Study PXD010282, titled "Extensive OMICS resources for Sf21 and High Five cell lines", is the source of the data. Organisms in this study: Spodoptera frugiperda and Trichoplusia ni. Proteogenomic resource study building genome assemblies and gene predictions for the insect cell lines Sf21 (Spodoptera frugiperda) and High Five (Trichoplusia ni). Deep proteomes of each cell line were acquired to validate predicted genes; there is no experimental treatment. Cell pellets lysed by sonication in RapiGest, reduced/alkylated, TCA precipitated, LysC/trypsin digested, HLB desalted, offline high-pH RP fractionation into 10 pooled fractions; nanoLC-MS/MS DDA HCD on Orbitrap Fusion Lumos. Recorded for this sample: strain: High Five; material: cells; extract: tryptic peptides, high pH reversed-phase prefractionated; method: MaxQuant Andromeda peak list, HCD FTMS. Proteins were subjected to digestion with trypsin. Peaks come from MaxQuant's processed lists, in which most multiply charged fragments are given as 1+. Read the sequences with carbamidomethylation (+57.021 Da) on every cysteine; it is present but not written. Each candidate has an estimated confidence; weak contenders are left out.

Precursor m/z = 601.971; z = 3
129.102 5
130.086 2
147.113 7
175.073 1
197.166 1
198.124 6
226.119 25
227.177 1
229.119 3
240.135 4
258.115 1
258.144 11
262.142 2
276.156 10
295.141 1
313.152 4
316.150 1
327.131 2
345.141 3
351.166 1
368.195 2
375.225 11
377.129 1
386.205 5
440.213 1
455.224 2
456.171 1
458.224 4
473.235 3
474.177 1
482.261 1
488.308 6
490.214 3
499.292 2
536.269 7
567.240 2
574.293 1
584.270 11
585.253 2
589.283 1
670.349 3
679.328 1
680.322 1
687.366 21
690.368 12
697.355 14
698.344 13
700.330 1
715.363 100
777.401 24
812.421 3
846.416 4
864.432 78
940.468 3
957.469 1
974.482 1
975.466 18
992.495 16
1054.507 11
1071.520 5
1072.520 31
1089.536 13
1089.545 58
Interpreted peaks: 147.11 is y1, 276.16 is y2, 375.23 is y3, 488.31 is y4, 690.37 is y6, 777.40 is y7, 864.43 is y8, 992.50 is y9, 1089.55 is y10, 258.14 is b2, 386.21 is b3, 473.24 is b4, 715.36 is b6, 812.42 is b7, 940.47 is b8, 129.10 is y1-H2O, 130.09 is y1-NH3, 846.42 is y8-H2O, 974.48 is y9-H2O, 975.47 is y9-NH3, 1072.52 is y10-NH3, 536.27 is y10-H2O(2+), 240.14 is b2-H2O, 368.20 is b3-H2O, 455.22 is b4-H2O, 584.27 is b5-H2O, 585.25 is b5-NH3, 697.36 is b6-H2O, 687.37 is a6, 175.07 is internal SS, 198.12 is internal PQ-CO, 226.12 is internal PQ, 229.12 is internal DL, 295.14 is internal PQS-H2O, 313.15 is internal PQS, 316.15 is internal SDL, 327.13 is internal EQS-H2O, 345.14 is internal EQS, 377.13 is internal SSSD, 458.22 is internal QSEI
Matches:
* KEQSEIPQSSSDLVEK [high, 99%]
Mods: none
Formula: C75H126N20O31
Theoretical neutral mass: 1802.8898 Da
Share of listed intensity explained: 88%
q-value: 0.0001
Precursor neutral mass: 1802.891 Da